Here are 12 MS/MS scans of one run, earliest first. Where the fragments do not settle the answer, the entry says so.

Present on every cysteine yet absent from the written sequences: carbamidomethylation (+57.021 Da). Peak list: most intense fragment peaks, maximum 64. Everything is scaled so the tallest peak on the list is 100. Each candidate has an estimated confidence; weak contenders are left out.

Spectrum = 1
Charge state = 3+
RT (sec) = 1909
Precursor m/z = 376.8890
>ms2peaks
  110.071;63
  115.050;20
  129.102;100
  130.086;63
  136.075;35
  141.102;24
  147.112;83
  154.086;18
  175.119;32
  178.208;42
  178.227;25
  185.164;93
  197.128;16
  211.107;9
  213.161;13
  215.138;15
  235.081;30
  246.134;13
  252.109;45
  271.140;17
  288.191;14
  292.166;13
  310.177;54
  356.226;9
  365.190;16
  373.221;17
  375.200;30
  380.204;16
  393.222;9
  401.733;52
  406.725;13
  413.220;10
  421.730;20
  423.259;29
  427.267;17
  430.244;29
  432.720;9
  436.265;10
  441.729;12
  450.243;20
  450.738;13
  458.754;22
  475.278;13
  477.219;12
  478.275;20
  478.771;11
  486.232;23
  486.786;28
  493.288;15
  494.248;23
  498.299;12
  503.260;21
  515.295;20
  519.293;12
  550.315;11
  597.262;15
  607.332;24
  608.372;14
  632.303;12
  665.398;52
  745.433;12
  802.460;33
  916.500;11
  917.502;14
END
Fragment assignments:
| m/z | ion |
|---|---|
| 147.112 | y1 |
| 310.177 | y2 |
| 423.259 | y3 |
| 665.398 | y4 |
| 802.460 | y5 |
| 401.733 | y5^2 |
| 916.500 | y6 |
| 458.754 | y6^2 |
| 515.295 | y7^2 |
| 213.161 | b2 |
| 129.102 | y1-H2O |
| 130.086 | y1-NH3 |
| 292.166 | y2-H2O |
| 393.222 | y5-NH3^2 |
| 450.243 | y6-NH3^2 |
| 185.164 | a2 |
| 252.109 | NH internal |
| 356.226 | K(+114.04)L internal |
| 380.204 | HK(+114.04) internal |
| 493.288 | HK(+114.04)L internal |
| 494.248 | NHK(+114.04) internal |
| 519.293 | K(+114.04)LY internal |
| 607.332 | INHK(+114.04) internal |
| 110.071 | Imm-H |
| 136.075 | Imm-Y |
Match: VINHK(+114.04)LYK
Certainty: 0.99
Intensity explained: 57%
Protein's organism: Homo sapiens

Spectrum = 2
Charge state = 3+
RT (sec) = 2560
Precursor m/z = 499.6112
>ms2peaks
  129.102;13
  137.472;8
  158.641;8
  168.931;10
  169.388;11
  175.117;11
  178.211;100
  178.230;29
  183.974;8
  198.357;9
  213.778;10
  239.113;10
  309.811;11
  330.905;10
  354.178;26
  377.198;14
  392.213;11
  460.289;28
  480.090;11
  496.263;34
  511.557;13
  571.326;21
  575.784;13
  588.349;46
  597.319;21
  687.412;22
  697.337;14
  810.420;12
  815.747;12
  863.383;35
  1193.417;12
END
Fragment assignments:
| m/z | ion |
|---|---|
| 175.117 | y1 |
| 460.289 | y4 |
| 588.349 | y5 |
| 687.412 | y6 |
| 697.337 | b5 |
| 810.420 | b6 |
| 571.326 | y5-NH3 |
Match: TK(+114.04)DHTLVQTIAR
Certainty: 0.90
Intensity explained: 26%
Protein's organism: Homo sapiens

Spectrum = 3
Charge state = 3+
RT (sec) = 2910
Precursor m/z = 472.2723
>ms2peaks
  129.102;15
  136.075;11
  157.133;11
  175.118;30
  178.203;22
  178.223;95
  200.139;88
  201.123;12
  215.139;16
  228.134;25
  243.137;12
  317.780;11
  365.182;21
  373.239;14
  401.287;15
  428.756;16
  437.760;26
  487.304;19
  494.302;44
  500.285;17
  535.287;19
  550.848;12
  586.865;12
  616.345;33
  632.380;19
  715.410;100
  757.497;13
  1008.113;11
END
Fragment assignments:
| m/z | ion |
|---|---|
| 175.118 | y1 |
| 632.380 | y4 |
| 373.239 | y5^2 |
| 437.760 | y6^2 |
| 494.302 | y7^2 |
| 550.848 | y8^2 |
| 428.756 | y6-H2O^2 |
Match: ENALLELSK(+114.04)KR
Certainty: 0.65
Other candidates: ENALLELSKK(+114.04)R (0.35)
The doubt is over which residue is modified.
Protein's organism: Homo sapiens

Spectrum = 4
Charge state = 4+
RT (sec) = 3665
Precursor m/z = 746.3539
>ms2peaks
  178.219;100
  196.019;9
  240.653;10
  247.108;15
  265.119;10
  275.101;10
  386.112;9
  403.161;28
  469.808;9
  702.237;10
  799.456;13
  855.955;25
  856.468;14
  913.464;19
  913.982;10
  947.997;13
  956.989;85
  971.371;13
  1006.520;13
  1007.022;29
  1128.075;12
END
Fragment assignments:
| m/z | ion |
|---|---|
| 855.955 | y14^2 |
| 913.464 | y15^2 |
| 956.989 | y16^2 |
| 1006.520 | y17^2 |
| 1128.075 | y20^2 |
| 971.371 | b8 |
| 947.997 | y16-H2O^2 |
| 275.101 | b2-H2O |
| 403.161 | b3-H2O |
| 265.119 | a2 |
| 1007.022 | y17^2+i |
Match: EYQFCDGAVSDDLSIHSK(+114.04)QIEGNKK
Certainty: 0.30
Other candidates: EYQFCDGAVSDDLSIHSKQIEGNK(+114.04)K (0.30)
The doubt is over which residue is modified.

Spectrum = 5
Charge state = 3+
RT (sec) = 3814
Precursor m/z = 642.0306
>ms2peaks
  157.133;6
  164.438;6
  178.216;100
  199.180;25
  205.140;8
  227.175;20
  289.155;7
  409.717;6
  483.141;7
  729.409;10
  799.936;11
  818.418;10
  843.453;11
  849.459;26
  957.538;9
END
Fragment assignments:
| m/z | ion |
|---|---|
| 729.409 | y6 |
| 843.453 | y7 |
| 799.936 | y13^2 |
| 849.459 | y14^2 |
| 227.175 | b2 |
| 199.180 | a2 |
Match: LLVGVDEK(+114.04)LNPEDIKK
Certainty: 0.80
Other candidates: LLVGVDEKLNPEDIK(+114.04)K (0.10)
The doubt is over which residue is modified.
Protein's organism: Homo sapiens

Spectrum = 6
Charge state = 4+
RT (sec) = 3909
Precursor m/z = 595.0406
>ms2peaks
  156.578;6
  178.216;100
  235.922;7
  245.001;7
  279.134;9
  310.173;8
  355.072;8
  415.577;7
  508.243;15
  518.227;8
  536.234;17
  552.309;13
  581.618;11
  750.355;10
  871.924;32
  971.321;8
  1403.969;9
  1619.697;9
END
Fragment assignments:
| m/z | ion |
|---|---|
| 310.173 | y2 |
| 552.309 | y3 |
| 871.924 | y13^2 |
| 581.618 | y13^3 |
| 536.234 | b5 |
| 518.227 | b5-H2O |
| 508.243 | a5 |
Match: YGSDIVPFSKVDEEQMK(+114.04)YK
Certainty: 0.55
Other candidates: YGSDIVPFSK(+114.04)VDEEQMKYK (0.05)
The doubt is over which residue is modified.

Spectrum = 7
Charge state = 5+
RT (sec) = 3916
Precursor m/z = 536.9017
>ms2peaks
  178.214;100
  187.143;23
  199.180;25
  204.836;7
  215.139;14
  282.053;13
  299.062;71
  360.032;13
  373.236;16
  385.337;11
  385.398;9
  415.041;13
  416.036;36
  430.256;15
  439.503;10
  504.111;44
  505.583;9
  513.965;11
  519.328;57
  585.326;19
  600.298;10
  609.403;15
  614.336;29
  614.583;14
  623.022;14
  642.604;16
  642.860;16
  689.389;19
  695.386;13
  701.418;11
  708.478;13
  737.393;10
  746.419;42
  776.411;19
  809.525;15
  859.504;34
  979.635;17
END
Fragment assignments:
| m/z | ion |
|---|---|
| 609.403 | y5 |
| 708.478 | y6 |
| 809.525 | y7 |
| 979.635 | y9 |
| 701.418 | y13^2 |
| 585.326 | y16^3 |
| 623.022 | y17^3 |
| 695.386 | b6-H2O |
| 199.180 | a2 |
Match: ILKDQDTLSQHGIHDGLTVHLVIK
Certainty: 0.90
Intensity explained: 17%
Protein's organism: Homo sapiens

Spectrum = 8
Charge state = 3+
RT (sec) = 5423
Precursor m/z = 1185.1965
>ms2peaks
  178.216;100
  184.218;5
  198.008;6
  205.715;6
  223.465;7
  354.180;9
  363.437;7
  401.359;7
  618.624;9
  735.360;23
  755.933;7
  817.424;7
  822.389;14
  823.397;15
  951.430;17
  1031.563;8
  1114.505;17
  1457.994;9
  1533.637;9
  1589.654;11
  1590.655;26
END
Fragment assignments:
| m/z | ion |
|---|---|
| 735.360 | y7 |
| 822.389 | y8 |
| 951.430 | y9 |
| 1114.505 | y10 |
| 1589.654 | y15 |
| 354.180 | b2-H2O |
| 823.397 | b14-H2O^2 |
Match: EK(+114.04)PSFIDLETFNAGSDVGSDSEYESPFMGGAR
Certainty: 0.60

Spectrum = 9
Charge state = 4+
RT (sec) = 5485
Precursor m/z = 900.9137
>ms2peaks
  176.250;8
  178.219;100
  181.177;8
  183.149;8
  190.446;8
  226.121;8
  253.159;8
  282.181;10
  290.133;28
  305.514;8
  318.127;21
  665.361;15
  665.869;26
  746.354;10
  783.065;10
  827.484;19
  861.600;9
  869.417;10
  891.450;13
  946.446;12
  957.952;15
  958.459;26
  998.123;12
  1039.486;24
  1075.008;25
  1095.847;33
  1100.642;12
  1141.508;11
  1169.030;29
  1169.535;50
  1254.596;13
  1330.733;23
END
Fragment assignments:
| m/z | ion |
|---|---|
| 827.484 | y7 |
| 957.952 | y16^2 |
| 1039.486 | y17^2 |
| 1075.008 | y18^2 |
| 1169.030 | y20^2 |
| 318.127 | b2 |
| 290.133 | a2 |
| 282.181 | PLA internal |
| 958.459 | y16^2+i |
| 1169.535 | y20^2+i |
Match: MWPLAFGSGM(+15.99)GLGMAYSNCQHDFQAPYLLHGK
Certainty: 0.55

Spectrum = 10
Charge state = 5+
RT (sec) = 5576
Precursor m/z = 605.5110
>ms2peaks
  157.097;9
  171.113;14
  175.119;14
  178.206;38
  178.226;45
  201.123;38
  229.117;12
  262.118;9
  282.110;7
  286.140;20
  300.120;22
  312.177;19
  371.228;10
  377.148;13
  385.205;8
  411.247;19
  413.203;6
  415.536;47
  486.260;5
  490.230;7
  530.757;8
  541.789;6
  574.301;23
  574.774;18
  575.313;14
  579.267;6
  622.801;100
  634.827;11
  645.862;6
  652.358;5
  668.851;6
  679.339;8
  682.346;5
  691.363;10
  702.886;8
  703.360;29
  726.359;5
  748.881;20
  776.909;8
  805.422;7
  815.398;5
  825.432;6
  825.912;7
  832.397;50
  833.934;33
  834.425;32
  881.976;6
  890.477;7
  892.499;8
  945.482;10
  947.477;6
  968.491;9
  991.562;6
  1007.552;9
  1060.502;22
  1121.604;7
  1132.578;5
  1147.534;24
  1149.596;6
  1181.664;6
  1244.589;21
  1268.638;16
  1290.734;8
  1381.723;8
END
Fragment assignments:
| m/z | ion |
|---|---|
| 175.119 | y1 |
| 312.177 | y2 |
| 411.247 | y3 |
| 703.360 | y5 |
| 832.397 | y6 |
| 945.482 | y7 |
| 1060.502 | y8 |
| 530.757 | y8^2 |
| 1147.534 | y9 |
| 1244.589 | y10 |
| 622.801 | y10^2 |
| 415.536 | y10^3 |
| 679.339 | y11^2 |
| 171.113 | b2 |
| 286.140 | b3 |
| 486.260 | b5 |
| 1290.734 | b11 |
| 645.862 | b11^2 |
| 702.886 | b12^2 |
| 833.934 | b14^2 |
| 890.477 | b15^2 |
| 682.346 | b7-NH3 |
| 825.432 | b14-NH3^2 |
| 201.123 | IS internal |
| 229.117 | LD internal |
| 262.118 | NF internal |
| 282.110 | PSD-H2O internal |
| 300.120 | PSD internal |
| 377.148 | NFD internal |
| 413.203 | DLPS internal |
| 490.230 | INFD internal |
Match: GLDISNVK(+114.04)HVINFDLPSDIEEYVHR
Certainty: 0.99
Intensity explained: 61%
Protein's organism: Homo sapiens

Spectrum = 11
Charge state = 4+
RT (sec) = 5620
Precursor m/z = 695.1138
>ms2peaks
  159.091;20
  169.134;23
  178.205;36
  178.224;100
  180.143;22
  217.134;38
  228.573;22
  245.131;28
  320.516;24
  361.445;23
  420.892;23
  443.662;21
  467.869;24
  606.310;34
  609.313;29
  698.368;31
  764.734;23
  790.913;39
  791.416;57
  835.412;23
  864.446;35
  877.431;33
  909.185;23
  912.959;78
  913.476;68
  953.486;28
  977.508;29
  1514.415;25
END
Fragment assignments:
| m/z | ion |
|---|---|
| 877.431 | y7 |
| 790.913 | y13^2 |
| 864.446 | y14^2 |
| 912.959 | y15^2 |
| 977.508 | y16^2 |
| 245.131 | b2 |
| 835.412 | b23^3 |
| 609.313 | y5-NH3 |
| 217.134 | a2 |
| 159.091 | Imm-W |
| 791.416 | y13^2+i |
Match: LMLAAGGPLEPFWALYAVHNQSHVR
Certainty: 0.90
Intensity explained: 43%
Protein's organism: Homo sapiens

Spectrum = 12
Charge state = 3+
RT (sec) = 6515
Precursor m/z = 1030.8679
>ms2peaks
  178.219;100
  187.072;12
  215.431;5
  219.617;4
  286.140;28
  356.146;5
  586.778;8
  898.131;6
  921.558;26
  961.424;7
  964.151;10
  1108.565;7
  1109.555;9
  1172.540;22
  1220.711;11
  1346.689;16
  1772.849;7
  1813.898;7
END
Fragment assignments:
| m/z | ion |
|---|---|
| 921.558 | y7 |
| 1220.711 | y9 |
| 1346.689 | y22^2 |
| 187.072 | b2 |
| 286.140 | b3 |
| 356.146 | PEE internal |
Match: GEVLPEEITEESLEESVGK(+114.04)PLYLIFR
Certainty: 0.60

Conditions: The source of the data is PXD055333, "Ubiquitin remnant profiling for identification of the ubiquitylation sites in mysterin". The biological source of the sample is Homo sapiens. Proteins were digested with trypsin. Mass spectrometer: Orbitrap Fusion Lumos. Fragmentation method: HCD.